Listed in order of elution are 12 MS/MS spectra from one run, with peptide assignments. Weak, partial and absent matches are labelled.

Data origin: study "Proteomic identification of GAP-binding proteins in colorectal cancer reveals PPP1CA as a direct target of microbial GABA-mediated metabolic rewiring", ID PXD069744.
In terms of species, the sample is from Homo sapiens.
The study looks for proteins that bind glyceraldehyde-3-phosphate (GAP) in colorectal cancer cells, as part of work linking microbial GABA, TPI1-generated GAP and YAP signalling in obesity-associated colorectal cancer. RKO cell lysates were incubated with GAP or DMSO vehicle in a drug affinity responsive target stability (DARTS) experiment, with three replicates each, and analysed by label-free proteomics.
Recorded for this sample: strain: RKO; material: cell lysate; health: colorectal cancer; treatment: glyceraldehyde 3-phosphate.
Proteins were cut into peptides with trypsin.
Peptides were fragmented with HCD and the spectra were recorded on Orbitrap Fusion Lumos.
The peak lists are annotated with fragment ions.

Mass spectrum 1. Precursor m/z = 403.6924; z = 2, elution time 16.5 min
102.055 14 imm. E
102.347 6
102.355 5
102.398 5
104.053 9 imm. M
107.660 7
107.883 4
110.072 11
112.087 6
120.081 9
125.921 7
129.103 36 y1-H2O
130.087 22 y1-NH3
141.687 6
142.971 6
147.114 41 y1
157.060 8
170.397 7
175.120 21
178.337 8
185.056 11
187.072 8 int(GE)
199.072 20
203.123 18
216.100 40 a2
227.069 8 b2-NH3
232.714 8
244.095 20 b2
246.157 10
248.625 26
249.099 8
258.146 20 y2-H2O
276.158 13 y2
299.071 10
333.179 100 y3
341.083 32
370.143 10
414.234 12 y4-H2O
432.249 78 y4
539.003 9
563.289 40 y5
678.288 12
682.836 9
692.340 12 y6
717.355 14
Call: NEMVGEK
Conf.: secure, 99%
Lower-ranked matches: none

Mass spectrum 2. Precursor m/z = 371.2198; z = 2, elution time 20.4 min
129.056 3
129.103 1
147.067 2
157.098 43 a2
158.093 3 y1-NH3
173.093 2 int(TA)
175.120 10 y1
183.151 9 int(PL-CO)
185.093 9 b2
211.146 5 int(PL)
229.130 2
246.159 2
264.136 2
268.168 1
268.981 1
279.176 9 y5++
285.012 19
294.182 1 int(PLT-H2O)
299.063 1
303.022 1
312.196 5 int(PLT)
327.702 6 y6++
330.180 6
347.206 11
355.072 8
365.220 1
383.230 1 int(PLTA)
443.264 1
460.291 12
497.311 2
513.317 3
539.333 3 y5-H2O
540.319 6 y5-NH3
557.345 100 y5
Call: SPLTAPR
Conf.: favoured, 65%
Lower-ranked matches: none

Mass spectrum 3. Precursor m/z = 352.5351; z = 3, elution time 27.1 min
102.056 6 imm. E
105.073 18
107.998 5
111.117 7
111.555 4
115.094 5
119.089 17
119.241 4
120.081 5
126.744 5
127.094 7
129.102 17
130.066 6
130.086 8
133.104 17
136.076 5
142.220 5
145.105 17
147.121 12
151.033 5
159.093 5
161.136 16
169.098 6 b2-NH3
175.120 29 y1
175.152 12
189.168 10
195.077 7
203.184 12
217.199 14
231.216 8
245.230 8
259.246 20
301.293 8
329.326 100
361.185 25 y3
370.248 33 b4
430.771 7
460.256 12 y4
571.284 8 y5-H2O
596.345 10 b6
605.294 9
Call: KGLAPEVADR
Conf.: probable, 90%
Lower-ranked matches: none

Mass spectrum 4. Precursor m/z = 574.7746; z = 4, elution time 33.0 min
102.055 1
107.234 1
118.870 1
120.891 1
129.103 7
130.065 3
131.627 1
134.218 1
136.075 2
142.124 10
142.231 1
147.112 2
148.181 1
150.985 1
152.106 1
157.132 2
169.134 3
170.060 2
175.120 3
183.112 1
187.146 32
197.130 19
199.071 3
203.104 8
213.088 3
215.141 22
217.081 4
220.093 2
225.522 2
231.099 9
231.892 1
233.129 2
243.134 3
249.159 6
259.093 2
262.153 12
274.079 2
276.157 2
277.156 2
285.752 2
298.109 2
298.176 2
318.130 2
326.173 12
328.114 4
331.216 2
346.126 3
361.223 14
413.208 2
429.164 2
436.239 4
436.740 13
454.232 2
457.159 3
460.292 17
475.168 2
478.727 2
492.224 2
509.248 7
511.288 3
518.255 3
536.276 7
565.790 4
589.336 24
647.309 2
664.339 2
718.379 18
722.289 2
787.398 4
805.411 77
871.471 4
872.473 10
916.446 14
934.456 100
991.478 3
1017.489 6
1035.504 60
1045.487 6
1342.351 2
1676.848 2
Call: no confident match

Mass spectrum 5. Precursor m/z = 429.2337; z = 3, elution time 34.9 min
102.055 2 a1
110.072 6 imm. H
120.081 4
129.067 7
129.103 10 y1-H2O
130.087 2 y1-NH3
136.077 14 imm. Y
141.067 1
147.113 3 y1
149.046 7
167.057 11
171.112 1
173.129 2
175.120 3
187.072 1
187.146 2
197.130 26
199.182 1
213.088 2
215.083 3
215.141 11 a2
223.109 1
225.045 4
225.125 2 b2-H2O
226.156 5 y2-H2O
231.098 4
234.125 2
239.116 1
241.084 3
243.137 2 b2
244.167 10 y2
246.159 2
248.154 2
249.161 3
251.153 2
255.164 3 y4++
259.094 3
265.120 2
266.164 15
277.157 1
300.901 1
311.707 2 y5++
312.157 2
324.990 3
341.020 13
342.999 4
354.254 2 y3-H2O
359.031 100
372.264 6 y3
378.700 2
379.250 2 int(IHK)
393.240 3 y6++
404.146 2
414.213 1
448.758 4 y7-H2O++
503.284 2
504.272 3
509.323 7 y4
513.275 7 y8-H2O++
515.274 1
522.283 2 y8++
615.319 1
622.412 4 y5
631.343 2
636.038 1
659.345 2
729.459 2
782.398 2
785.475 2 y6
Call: EIEEYIHKPK
Conf.: secure, 99%
Lower-ranked matches: none

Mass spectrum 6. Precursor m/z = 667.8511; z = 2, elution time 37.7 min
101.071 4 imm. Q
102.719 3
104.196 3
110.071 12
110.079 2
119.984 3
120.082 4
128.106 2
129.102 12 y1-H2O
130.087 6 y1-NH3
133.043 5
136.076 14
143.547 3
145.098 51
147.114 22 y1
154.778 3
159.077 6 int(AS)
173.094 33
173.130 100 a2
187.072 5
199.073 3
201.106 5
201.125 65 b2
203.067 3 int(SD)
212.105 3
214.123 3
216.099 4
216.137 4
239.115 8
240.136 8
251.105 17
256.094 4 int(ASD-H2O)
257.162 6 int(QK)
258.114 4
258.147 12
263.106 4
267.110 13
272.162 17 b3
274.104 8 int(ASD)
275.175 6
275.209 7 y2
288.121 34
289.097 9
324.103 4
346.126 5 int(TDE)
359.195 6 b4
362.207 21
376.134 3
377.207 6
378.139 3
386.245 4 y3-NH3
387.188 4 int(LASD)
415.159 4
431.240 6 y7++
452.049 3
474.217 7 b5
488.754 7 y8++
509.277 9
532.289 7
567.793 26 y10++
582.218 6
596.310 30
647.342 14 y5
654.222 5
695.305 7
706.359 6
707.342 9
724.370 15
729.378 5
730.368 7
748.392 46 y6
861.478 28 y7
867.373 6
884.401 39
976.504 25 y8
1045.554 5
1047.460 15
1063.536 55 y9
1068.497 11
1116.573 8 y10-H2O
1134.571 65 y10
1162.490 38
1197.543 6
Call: SLASDITDEQKK
Conf.: secure, 99%
Lower-ranked matches: none

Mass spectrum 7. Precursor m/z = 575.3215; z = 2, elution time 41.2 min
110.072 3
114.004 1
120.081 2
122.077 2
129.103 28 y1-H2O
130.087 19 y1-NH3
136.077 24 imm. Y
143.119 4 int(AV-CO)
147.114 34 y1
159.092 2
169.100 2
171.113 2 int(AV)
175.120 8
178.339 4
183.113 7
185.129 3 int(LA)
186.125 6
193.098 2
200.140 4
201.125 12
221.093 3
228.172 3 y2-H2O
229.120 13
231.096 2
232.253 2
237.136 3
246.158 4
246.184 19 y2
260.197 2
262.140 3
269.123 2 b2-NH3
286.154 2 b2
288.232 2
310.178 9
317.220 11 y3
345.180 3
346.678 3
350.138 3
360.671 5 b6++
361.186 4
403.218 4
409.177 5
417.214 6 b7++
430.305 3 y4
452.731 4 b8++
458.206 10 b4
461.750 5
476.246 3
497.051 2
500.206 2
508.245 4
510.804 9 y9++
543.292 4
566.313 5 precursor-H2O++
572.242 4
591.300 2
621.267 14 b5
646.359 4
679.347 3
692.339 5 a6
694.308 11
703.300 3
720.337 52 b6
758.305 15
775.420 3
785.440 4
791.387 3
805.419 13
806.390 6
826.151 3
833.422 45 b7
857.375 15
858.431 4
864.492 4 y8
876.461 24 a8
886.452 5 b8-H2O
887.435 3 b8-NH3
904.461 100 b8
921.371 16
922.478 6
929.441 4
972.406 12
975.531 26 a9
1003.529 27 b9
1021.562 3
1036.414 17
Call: ERGDYVLAVK
Conf.: secure, 99%
Lower-ranked matches: none
Looks chimeric with: IDYGEYM(ox)DK [z=2] - b2 229.120, y2 262.140, y3 409.177, y4 572.242, y6 758.305, y7 921.371

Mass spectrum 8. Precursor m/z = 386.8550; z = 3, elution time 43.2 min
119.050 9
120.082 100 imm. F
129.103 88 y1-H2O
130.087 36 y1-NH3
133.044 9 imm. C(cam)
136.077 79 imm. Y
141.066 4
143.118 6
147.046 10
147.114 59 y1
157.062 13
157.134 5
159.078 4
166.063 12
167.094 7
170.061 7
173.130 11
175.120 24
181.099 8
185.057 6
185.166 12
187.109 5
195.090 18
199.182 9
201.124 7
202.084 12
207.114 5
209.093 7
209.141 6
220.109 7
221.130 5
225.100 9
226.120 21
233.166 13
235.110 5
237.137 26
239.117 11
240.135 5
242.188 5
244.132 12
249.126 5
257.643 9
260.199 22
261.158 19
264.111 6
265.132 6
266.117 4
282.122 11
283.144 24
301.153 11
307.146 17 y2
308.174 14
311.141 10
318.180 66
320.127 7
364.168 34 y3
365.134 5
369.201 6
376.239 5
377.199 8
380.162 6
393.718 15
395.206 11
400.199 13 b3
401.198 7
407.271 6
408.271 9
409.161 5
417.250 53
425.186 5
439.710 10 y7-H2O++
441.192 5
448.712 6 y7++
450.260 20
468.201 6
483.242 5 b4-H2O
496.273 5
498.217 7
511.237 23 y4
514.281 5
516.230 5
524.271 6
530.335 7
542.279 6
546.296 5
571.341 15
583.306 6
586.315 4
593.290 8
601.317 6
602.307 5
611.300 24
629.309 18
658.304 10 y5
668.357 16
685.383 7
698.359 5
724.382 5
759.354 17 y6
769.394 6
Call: YVHTFFGC(cam)K
Conf.: secure, 99%
Lower-ranked matches: none

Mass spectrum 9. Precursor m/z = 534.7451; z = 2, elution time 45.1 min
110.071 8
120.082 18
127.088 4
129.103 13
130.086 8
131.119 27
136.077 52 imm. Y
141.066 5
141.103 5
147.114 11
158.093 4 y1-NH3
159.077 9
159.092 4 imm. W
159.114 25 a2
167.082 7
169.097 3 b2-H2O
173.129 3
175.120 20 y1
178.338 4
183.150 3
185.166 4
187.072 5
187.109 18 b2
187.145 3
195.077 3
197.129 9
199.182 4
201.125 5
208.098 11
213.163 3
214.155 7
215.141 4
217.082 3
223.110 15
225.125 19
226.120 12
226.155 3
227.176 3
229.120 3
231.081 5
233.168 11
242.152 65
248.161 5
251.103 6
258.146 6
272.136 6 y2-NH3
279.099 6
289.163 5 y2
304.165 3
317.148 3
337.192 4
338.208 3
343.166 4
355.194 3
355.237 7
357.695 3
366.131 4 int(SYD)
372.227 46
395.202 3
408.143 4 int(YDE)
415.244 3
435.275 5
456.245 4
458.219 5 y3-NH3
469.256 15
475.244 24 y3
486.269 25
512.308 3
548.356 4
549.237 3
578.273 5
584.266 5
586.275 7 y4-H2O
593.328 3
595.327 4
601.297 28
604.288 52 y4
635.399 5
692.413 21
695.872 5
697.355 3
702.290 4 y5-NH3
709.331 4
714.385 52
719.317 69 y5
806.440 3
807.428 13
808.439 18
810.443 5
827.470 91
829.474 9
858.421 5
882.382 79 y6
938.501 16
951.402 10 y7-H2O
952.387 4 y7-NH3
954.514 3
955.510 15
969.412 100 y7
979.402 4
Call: VSYDEWNR
Conf.: secure, 99%
Lower-ranked matches: none
Looks chimeric with: LQIIDNPQK [z=2] - y1 147.114, b2 242.152, b3 355.237, y3 372.227, y4 486.269, y5 601.297, y6 714.385, y7 827.470

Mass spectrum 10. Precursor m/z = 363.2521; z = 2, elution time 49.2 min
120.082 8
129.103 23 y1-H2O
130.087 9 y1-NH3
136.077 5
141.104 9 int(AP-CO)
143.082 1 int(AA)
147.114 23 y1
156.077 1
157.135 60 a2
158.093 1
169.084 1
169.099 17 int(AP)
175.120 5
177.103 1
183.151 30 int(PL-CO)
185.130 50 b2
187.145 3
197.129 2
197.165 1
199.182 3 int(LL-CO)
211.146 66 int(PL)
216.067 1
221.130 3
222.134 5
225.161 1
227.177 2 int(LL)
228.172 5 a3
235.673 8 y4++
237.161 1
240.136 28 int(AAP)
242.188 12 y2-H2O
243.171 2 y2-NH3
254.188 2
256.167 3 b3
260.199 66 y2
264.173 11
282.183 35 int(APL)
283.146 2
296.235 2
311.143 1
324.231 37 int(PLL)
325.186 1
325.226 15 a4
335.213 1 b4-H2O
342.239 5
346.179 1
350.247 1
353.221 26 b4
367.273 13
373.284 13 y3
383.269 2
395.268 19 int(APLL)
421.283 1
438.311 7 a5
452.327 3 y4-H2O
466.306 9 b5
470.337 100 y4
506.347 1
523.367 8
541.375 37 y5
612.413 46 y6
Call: LAAPLLK
Conf.: secure, 99%
Lower-ranked matches: none

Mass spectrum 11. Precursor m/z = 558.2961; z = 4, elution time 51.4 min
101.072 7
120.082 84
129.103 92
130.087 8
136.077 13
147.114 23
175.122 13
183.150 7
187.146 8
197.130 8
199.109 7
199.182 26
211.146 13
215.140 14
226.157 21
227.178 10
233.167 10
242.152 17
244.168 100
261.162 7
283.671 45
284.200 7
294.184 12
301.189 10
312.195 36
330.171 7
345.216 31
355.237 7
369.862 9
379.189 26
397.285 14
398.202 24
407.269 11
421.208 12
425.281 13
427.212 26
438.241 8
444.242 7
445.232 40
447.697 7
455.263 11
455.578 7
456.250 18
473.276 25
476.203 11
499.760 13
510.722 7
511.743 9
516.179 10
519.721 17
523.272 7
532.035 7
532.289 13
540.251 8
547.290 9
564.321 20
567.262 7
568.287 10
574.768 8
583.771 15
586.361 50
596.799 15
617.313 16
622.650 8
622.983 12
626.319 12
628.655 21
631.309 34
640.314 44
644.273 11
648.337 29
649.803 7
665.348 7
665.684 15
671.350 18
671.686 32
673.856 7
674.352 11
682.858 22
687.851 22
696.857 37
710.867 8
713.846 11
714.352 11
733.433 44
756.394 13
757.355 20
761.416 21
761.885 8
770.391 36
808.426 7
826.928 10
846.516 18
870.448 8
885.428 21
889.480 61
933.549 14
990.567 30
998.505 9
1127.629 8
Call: no reliable match

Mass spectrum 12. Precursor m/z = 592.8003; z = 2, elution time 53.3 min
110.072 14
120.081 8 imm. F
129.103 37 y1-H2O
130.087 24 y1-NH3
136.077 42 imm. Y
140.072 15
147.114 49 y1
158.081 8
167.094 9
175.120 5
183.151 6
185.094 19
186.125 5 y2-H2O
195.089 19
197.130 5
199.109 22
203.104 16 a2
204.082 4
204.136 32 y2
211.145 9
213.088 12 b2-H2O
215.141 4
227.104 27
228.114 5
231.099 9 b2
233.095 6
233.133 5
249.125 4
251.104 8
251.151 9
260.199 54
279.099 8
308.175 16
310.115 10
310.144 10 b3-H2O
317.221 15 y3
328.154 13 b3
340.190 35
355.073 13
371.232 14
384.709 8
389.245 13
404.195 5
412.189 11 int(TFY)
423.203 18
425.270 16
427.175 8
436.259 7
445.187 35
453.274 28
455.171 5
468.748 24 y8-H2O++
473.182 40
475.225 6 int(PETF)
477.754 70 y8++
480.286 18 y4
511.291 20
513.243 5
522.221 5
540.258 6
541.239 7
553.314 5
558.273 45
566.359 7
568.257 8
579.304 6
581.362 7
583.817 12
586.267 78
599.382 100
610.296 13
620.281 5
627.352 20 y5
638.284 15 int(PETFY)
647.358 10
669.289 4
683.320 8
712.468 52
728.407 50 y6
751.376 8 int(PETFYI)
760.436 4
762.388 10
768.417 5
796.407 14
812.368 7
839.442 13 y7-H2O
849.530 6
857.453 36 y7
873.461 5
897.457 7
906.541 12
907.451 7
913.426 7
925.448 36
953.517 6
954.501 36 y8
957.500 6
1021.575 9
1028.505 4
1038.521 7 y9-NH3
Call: ETPETFYIGK
Conf.: secure, 99%
Lower-ranked matches: none